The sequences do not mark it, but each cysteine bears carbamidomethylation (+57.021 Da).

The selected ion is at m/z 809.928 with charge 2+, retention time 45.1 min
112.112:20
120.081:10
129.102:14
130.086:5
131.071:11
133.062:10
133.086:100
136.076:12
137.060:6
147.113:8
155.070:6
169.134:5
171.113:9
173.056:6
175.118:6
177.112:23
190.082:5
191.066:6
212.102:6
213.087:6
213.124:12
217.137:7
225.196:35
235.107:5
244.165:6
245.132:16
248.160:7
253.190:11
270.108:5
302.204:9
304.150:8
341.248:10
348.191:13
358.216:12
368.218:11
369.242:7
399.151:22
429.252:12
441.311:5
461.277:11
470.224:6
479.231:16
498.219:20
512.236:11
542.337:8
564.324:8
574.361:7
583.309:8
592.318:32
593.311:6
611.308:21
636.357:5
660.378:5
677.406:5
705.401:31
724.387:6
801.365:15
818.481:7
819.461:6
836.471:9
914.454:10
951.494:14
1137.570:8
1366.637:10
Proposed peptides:
1. MLIYAILPDGEVIGD (confidence 99%)
Mods: none
Calculated monoisotopic mass: 1617.8324 Da
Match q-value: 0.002
Termini: one end was not made by the enzyme
Marked peaks:
136.076  immonium Y
173.056  y2-H2O
191.066  y2
217.137  a2
245.132  b2
270.108  internal PDG
304.150  y3
348.191  internal IYA
358.216  b3
399.151  internal PDGE
461.277  internal LIYA
498.219  internal PDGEV
564.324  a5
592.318  b5
611.308  internal PDGEVI
677.406  a6
705.401  b6
801.365  y8
818.481  b7
914.454  y9

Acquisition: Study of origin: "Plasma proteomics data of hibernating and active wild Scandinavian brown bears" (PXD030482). Species of origin: Ursus arctos arctos. Sample conditions: material: blood plasma (EDTA); extract: 50K MWCO filter permeate. Proteolysis was carried out with trypsin. Data were collected with HCD fragmentation on Q Exactive HF.